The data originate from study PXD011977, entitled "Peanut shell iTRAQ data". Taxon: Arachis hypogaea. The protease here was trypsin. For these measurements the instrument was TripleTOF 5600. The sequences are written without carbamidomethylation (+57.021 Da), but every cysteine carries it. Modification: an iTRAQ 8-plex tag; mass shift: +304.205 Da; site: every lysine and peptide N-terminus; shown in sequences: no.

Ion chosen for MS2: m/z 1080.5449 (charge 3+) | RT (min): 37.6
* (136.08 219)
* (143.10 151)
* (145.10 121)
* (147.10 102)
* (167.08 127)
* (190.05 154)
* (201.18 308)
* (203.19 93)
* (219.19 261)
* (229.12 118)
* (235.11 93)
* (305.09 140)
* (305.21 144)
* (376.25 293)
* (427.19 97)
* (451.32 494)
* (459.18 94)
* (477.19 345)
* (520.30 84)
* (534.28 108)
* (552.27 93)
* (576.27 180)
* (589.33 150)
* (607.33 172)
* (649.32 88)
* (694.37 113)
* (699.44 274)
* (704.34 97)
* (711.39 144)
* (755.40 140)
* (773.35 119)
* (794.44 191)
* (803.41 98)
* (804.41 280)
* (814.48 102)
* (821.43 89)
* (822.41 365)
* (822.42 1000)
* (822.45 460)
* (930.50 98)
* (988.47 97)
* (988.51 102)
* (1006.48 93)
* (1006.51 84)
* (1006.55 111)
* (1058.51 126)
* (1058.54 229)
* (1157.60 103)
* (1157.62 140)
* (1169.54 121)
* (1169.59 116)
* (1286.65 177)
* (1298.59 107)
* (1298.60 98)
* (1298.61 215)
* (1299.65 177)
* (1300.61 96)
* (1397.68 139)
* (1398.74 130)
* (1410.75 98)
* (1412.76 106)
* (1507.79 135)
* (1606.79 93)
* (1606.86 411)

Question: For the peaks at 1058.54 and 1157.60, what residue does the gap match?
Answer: It works out to 99.06, which fits valine (V) (residue mass 99.07).

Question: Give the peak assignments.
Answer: 451.32: y1 +K, 699.44: y3 +TF, 1058.54: y6 +EDD, 1157.60: y7 +V, 1286.65: y8 +E, 376.25: b1 +A, 520.30: b3 +GS, 607.33: b4 +S, 694.37: b5 +S, 822.42: b6 +Q, 1006.51: b8 +PS, 1169.59: b9 +Y, 1298.61: b10 +E, 1397.68: b11 +V, 589.33: b4-H2O, 804.41: b6-H2O, 988.51: b8-H2O, 794.44: a6, 136.08: Y immonium

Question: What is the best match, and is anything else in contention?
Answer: AGSSSQPSYEVQSLDIEVEDDTFK (99%)